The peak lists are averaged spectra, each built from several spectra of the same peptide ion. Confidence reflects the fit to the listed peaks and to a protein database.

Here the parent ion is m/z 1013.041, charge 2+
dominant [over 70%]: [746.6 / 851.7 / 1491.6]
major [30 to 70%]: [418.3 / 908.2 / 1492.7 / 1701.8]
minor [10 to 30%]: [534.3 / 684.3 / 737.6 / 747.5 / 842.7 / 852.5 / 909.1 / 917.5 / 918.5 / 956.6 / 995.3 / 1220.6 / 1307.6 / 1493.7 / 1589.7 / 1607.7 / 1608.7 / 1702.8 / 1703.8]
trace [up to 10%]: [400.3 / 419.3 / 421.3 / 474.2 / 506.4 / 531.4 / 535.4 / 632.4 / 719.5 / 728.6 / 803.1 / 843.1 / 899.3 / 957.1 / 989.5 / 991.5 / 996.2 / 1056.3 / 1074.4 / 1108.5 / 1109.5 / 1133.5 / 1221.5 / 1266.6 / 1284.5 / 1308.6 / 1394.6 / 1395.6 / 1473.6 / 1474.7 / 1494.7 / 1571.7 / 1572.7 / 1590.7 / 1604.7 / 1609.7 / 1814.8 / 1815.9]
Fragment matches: y4-H2O (400.3), y4 (418.3), y4 isotope (419.3), b4 (421.3), a5 (506.4), y5 (531.4), b5 (534.3), b5 isotope (535.4), y6 (632.4), y7 (719.5), y15-H2O++ (737.6), y15++ (746.6), y16++ (803.1), y17++ (851.7), y18++ (908.2), y9 (917.5), y9 isotope (918.5), y19++ (956.6), b10-H2O (989.5), b11 (1108.5), b11 isotope (1109.5), y11 (1133.5), y12 (1220.6), y12 isotope (1221.5), y13 (1307.6), y13 isotope (1308.6), y14 (1394.6), y14 isotope (1395.6), y15-H2O (1473.6), y15 (1491.6), y15 isotope (1492.7), b16-H2O (1589.7), b16-H2O isotope (1590.7), y16 (1604.7), b16 (1607.7), b16 isotope (1608.7), y17 (1701.8), y17 isotope (1702.8), y18 (1814.8), y18 isotope (1815.9)
Proposed peptides:
* LPLPLPSSSDTPTSTLPSSK, probability 0.99
PTMs: none
Intensity explained: 80%
Bonds covered: 14 of 19
Order not shown by the fragments: D10-T11, P12-T13, P17-K20

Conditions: Organism(s): Gallus gallus. The experiment used CID for fragmentation. Expect fragment mass errors of up to 0.5 m/z.